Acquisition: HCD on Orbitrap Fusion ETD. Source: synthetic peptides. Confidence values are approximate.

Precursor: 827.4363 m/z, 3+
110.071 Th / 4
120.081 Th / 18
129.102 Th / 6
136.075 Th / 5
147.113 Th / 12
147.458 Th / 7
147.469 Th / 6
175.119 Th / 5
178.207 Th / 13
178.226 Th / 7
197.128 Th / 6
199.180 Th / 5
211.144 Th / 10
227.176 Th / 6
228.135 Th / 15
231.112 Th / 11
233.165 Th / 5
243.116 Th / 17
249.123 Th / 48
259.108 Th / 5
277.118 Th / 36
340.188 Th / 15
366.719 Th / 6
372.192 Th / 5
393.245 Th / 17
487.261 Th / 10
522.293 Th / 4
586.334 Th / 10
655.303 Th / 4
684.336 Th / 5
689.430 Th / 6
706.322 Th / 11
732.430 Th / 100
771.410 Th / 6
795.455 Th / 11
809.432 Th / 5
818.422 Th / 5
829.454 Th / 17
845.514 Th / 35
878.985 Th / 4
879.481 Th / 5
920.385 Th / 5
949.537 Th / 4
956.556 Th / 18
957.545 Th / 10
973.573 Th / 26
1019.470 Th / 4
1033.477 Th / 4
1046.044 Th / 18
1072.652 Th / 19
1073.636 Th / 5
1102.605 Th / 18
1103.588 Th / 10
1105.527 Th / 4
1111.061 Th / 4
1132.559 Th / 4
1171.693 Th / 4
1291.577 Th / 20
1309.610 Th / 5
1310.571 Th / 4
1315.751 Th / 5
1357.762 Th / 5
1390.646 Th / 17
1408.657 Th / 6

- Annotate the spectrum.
  y1 +K: 147.113
y3 +FV: 393.245
y3^2: 197.128
y4 +E: 522.293
y6 +PL: 732.430
y6^2: 366.719
y7 +L: 845.514
y8 +Q: 973.573
y9 +V: 1072.652
y12 +GEV: 1357.762
y14^2 +HY: 829.454
y15^2 +V: 878.985
b11^2: 655.303
b12 +V: 1408.657
y1-H2O: 129.102
y8-NH3: 956.556
b6-H2O: 706.322
b9-H2O: 1105.527
b11-H2O: 1291.577
b12-H2O: 1390.646
a2: 233.165
internal-LP: 211.144
internal-VQ: 228.135
internal-EF-CO: 249.123
internal-EF-H2O: 259.108
internal-EF: 277.118
internal-PLE: 340.188
internal-PLEF: 487.261
immonium H: 110.071
immonium F: 120.081
immonium Y: 136.075
y15^2+i: 879.481
y8-NH3+i: 957.545

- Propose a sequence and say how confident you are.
  FLGENYVHYGEVVQLPLEFVK
Certainty: high
Runners-up: nothing close

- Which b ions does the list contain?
  b11 and b12.

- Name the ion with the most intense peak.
  The ion y6 accounts for m/z 732.430: the last 6 residues (PLEFVK), charge 1+.

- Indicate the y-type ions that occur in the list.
  y1, y3, y4, y6, y7, y8, y9, y12, y14 and y15.